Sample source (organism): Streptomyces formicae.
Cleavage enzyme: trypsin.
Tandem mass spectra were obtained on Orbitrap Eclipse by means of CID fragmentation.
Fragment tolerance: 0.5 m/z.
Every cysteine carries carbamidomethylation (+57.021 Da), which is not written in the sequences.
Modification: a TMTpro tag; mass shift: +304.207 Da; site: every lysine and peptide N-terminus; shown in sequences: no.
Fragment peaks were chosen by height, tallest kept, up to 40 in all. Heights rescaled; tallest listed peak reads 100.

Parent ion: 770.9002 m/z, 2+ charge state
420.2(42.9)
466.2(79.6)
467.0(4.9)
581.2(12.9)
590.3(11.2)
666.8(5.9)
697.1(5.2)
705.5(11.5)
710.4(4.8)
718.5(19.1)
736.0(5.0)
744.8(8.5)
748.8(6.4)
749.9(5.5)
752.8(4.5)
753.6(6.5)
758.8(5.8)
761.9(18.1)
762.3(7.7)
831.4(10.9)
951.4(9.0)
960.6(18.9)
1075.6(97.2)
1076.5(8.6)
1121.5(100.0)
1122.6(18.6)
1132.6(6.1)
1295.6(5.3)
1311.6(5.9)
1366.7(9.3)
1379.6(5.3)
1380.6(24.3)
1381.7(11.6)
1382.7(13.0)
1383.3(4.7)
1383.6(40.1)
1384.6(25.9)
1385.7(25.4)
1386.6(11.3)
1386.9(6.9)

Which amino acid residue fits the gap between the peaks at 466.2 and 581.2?
The match is aspartate (D): gap 115.0, residue mass 115.0.

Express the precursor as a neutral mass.
Taking the proton mass 1.00728 off the m/z and then multiplying by 2 gives 1539.786 Da.

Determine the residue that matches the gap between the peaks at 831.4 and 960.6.
The step is 129.2; glutamate (E) has residue mass 129.0 and matches it.

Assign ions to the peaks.
b1 420.2
y4 466.2
y4 isotope 467.0
y5 581.2
b3 590.3
y6 710.4
b4 718.5
precursor-H2O++ 761.9
b5 831.4
y8 951.4
b6 960.6
b7 1075.6
b7 isotope 1076.5
y10 1121.5
y10 isotope 1122.6
b8 1132.6
b9 1295.6
b10 1366.7

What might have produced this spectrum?
DGIQLEDGYAR
Probability: 99%